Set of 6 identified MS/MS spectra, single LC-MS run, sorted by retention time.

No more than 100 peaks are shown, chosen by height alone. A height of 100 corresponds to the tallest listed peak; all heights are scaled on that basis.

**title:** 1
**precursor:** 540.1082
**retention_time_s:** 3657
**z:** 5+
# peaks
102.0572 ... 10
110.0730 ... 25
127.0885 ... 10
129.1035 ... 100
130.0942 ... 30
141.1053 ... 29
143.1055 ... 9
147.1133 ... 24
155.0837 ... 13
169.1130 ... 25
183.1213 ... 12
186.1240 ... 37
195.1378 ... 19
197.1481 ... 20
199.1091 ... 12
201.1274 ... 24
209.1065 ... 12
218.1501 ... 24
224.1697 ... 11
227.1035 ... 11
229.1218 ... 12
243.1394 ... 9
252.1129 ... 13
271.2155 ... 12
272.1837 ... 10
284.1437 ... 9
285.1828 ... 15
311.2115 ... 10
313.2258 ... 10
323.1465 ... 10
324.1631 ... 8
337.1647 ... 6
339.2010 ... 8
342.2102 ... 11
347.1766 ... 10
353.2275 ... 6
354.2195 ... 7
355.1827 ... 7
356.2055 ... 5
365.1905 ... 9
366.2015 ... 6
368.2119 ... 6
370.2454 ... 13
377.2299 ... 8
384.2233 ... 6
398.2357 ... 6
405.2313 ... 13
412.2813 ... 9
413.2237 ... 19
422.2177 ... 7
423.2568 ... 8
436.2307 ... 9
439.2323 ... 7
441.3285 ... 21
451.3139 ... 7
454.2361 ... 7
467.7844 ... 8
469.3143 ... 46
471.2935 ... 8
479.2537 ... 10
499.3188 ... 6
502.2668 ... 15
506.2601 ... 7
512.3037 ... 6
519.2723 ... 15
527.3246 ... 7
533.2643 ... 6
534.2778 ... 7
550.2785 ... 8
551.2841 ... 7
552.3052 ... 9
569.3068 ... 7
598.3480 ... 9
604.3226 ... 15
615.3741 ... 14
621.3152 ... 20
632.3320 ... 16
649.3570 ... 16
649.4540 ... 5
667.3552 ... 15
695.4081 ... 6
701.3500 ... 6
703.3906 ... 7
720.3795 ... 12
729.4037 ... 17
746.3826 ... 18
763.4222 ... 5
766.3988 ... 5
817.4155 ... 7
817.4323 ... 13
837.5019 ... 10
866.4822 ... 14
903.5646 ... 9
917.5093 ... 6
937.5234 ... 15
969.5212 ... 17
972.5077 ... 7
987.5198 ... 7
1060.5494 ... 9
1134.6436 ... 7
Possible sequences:
- KIAVGPEAAGKIDIEAPVAHNINAVAK (0.90)
Assigned peaks:
110.07 immonium H
129.10 y(1)-H2O
147.11 y(1)
201.13 y(2)-NH3
218.15 y(2)
243.14 y(5)-NH3 2+
313.23 b(3)
339.20 b(7)-H2O 2+
370.25 y(4)-H2O
469.31 b(5)
598.35 y(6)-NH3
615.37 y(6)
667.36 y(13) 2+
695.41 b(7)
866.48 y(8)
937.52 y(9)

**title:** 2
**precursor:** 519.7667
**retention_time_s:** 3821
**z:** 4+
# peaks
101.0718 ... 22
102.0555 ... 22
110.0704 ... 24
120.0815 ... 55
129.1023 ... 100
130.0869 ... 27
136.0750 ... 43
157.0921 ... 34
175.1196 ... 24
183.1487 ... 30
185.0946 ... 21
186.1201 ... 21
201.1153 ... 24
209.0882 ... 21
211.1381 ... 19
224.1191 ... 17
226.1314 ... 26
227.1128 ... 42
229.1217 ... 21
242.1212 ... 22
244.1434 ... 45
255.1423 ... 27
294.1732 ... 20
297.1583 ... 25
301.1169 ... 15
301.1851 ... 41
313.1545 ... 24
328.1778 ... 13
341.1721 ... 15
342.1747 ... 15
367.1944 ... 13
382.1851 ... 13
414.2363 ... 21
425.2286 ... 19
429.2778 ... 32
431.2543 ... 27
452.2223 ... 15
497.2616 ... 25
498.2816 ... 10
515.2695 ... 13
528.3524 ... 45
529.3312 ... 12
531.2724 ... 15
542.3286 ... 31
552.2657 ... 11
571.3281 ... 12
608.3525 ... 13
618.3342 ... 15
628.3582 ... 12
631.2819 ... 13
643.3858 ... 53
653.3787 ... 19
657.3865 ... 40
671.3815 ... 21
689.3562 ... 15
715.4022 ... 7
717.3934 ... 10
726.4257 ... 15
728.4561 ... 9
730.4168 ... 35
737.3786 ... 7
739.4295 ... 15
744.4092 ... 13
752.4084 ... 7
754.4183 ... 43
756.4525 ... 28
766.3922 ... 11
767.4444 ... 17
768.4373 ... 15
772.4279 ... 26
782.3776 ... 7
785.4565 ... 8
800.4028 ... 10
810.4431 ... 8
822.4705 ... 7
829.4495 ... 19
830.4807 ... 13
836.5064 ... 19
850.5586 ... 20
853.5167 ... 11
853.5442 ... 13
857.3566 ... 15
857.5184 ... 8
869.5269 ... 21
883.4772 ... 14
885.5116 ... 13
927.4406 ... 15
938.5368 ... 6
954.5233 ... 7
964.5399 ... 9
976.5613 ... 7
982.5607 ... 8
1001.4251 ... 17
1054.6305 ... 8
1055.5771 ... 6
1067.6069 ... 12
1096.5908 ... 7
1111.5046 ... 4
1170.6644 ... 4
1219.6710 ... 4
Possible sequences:
- TTGYHAAPSDVFVSNQLIR (0.90)
Assigned peaks:
101.07 immonium Q
110.07 immonium H
120.08 immonium F
136.08 immonium Y
175.12 y(1)
185.09 b(2)-H2O
515.27 precursor-H2O 4+
631.28 b(6)
643.39 y(5)
730.42 y(6)
976.56 y(8)
1001.43 b(10)

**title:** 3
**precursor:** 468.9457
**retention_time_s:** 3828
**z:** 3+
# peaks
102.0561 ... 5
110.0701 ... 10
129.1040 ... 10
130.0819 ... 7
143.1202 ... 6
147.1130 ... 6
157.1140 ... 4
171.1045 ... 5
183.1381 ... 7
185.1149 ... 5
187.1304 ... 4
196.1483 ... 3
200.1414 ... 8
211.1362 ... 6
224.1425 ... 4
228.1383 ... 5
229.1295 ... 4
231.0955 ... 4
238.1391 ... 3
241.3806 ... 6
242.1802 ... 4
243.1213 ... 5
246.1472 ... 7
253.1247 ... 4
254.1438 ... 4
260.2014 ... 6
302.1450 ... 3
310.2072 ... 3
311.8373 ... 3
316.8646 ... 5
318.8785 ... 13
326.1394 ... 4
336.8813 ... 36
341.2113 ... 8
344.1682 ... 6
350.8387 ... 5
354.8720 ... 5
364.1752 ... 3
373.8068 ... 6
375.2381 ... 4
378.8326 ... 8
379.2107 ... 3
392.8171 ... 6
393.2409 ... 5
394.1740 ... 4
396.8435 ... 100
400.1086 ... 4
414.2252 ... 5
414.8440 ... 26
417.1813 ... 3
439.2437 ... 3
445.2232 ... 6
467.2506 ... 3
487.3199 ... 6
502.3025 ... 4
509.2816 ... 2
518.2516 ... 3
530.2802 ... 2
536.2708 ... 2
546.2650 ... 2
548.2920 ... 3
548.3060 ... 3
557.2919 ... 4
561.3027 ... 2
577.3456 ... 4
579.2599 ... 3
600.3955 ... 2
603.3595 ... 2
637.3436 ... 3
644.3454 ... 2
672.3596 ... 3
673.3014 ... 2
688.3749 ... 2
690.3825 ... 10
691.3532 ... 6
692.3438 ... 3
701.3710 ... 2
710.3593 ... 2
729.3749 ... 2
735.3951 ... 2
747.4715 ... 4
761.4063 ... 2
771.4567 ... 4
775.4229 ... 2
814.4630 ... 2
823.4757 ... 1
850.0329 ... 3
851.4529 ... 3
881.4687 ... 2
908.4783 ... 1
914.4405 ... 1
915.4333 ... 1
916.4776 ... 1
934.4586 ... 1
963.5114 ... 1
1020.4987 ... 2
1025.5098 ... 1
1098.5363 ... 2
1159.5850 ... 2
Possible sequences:
- QIHTLDPLVQLK (0.90)
Assigned peaks:
110.07 immonium H
129.10 y(1)-H2O
147.11 y(1)
224.14 b(2)-H2O
260.20 y(2)
379.21 b(3)
487.32 y(4)
509.28 b(9) 2+
691.35 b(6)-NH3

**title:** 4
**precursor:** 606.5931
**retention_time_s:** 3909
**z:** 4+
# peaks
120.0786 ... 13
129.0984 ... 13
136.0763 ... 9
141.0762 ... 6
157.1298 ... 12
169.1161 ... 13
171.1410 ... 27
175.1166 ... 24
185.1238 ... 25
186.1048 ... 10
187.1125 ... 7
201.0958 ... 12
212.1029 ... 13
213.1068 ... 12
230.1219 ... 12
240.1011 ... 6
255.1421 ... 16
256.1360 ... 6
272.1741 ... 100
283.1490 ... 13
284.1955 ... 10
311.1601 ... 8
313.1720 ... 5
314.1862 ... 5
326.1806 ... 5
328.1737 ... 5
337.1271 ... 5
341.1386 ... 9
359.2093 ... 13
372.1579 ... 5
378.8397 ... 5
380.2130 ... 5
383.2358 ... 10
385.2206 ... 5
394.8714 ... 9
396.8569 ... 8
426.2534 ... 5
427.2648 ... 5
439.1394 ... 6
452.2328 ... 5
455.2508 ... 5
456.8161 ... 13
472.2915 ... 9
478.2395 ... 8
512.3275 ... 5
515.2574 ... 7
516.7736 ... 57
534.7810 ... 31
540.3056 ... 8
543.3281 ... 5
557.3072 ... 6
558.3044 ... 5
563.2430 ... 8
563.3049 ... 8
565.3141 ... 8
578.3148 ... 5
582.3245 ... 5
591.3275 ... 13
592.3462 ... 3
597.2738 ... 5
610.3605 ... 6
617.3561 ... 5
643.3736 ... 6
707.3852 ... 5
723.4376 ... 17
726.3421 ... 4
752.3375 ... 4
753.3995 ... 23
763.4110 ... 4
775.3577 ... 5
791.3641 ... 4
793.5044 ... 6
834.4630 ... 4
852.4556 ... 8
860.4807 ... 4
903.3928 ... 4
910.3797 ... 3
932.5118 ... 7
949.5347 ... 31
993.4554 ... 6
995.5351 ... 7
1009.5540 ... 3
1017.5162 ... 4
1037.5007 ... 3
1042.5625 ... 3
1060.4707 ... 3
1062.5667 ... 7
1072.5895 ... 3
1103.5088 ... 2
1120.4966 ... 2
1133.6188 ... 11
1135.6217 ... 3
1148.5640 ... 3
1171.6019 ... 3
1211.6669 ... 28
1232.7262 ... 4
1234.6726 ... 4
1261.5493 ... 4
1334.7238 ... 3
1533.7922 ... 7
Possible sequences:
- APKEALLPDQQVALPVSGHLPSR (0.90)
Assigned peaks:
175.12 y(1)
359.21 y(3)
472.29 y(4)
591.33 y(5)-H2O
592.35 b(6)-H2O
610.36 b(6)
723.44 b(7)
753.40 y(7)
834.46 y(8)-H2O
852.46 y(8)
932.51 y(9)-NH3
949.53 y(9)
1072.59 b(21)-H2O 2+
1232.73 y(12)

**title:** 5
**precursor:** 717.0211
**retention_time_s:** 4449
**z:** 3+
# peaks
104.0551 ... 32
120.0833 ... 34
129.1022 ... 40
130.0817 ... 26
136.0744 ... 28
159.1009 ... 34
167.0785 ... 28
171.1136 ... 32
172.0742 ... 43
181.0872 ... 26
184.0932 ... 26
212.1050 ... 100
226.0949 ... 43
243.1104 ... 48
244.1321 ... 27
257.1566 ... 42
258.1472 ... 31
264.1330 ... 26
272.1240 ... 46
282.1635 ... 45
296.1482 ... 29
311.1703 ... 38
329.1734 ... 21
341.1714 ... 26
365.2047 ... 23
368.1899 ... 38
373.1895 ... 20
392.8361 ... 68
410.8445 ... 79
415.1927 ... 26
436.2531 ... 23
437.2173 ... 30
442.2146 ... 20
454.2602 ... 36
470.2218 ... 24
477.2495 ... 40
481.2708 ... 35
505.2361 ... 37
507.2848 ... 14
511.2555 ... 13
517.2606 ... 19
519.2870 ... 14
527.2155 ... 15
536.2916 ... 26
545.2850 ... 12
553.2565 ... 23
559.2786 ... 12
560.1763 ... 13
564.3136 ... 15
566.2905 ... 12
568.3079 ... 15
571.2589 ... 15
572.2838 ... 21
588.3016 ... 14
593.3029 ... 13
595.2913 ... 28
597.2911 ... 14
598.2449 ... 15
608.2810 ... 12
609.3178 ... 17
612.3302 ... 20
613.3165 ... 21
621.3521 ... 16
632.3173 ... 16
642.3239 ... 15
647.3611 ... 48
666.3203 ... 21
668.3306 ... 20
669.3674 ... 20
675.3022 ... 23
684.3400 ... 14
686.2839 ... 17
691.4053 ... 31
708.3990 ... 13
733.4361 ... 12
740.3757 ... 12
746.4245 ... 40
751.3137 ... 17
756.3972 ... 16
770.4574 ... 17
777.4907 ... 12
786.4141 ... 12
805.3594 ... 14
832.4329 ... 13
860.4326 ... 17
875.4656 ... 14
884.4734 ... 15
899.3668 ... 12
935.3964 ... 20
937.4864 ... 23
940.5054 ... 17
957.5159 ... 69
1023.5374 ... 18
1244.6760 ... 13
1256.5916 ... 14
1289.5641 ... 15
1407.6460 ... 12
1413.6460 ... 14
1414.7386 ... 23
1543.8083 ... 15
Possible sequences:
- NGAFDPTTMGTVPNVGLMAQK (0.90)
Assigned peaks:
104.06 immonium M
120.08 immonium F
129.10 y(1)-H2O
172.07 b(2)
243.11 b(3)
258.15 y(2)-NH3
365.20 y(7)-NH3 2+
477.25 y(4)
647.36 y(6)
686.28 b(7)-NH3
746.42 y(7)
935.40 b(9)
940.51 y(9)-NH3
957.52 y(9)
1289.56 b(13)

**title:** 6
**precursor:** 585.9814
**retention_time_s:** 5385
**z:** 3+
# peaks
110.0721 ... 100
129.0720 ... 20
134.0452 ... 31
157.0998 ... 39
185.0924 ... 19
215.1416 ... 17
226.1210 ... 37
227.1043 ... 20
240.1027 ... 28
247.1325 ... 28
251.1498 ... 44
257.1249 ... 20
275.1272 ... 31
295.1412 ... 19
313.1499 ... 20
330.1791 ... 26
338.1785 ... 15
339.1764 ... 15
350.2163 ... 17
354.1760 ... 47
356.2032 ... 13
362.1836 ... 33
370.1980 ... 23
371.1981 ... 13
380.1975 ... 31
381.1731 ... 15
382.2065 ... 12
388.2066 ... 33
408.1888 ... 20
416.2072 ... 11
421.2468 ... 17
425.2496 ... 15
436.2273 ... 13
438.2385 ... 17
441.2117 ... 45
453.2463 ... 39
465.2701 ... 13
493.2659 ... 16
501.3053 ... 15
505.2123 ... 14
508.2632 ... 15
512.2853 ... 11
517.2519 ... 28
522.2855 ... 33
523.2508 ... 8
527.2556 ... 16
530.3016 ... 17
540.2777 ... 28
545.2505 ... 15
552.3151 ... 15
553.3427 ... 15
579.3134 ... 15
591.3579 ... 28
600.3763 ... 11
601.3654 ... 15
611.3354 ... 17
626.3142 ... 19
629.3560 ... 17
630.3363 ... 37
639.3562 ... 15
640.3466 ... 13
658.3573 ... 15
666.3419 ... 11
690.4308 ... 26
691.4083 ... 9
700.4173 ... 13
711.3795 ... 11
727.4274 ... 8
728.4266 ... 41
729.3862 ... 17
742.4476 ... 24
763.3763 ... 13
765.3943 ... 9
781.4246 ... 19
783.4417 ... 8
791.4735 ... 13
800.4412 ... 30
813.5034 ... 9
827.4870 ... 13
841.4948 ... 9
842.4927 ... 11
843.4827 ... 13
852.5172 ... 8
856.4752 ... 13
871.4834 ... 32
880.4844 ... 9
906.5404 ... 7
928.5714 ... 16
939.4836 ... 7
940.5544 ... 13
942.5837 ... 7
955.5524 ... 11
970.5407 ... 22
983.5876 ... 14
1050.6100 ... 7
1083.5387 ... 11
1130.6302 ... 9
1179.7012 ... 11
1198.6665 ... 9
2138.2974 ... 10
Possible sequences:
- SPQQVVAAVLHHLEID (0.99)
Assigned peaks:
110.07 immonium H
134.05 y(1)
157.10 a(2)
185.09 b(2)
247.13 y(2)
295.14 b(3)-H2O
313.15 b(3)
354.18 int. PQQ
441.21 b(4)
453.25 int. PQQV
512.29 a(5)
517.25 int. HHLE
523.25 b(5)-NH3
540.28 b(5)
552.32 int. PQQVV
626.31 y(5)
639.36 b(6)
763.38 y(6)
781.42 b(8)
880.48 b(9)
1130.63 b(11)
1198.67 y(11)-H2O

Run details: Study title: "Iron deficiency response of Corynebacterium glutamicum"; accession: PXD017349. Sample: Corynebacterium glutamicum ATCC 13032. The study examines how the soil bacterium Corynebacterium glutamicum adjusts its proteome to iron limitation during growth in glucose minimal medium. Wild-type cells were grown with regular (36 µM) or low (1 µM) iron in biological triplicates, with technical replicates, and harvested in late exponential phase. They were analysed by shotgun nanoLC-MS/MS and SWATH-MS quantification. Cells disrupted by bead beating; soluble proteins digested in solution with trypsin; ultrafiltered through a 10 kDa filter; nanoLC-MS/MS shotgun (DDA) and SWATH-MS on a TripleTOF 6600. Experimental condition: strain: ATCC 13032; genotype: wild type; material: cells; medium: glucose minimal medium; time: late exponential phase; treatment: regular iron; dose: 36 µM iron. For digestion, trypsin was used. Instrument: TripleTOF 6600.